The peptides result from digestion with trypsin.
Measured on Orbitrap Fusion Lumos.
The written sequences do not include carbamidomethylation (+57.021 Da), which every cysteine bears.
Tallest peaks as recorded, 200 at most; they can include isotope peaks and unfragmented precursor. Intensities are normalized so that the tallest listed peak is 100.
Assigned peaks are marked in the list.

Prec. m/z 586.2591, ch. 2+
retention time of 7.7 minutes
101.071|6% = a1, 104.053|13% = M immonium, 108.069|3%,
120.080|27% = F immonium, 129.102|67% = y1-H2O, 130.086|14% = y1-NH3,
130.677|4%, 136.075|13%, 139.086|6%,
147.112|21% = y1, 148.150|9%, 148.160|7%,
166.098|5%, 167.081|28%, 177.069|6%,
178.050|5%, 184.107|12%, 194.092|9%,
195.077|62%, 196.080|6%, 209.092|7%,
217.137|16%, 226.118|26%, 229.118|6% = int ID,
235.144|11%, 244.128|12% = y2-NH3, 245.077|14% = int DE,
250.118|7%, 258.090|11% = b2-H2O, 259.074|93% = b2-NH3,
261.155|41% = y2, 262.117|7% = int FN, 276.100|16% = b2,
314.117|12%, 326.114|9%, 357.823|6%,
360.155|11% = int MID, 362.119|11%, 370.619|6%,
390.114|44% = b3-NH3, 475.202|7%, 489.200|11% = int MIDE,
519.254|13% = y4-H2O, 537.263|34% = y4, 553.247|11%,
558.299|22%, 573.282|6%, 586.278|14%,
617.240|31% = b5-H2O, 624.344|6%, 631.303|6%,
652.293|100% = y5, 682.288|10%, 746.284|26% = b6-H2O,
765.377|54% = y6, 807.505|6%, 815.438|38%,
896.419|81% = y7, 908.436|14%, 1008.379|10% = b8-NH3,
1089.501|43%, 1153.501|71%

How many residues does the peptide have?
The peptide is 9 residues long.

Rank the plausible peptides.
QM(ox)MIDEFNK (99%)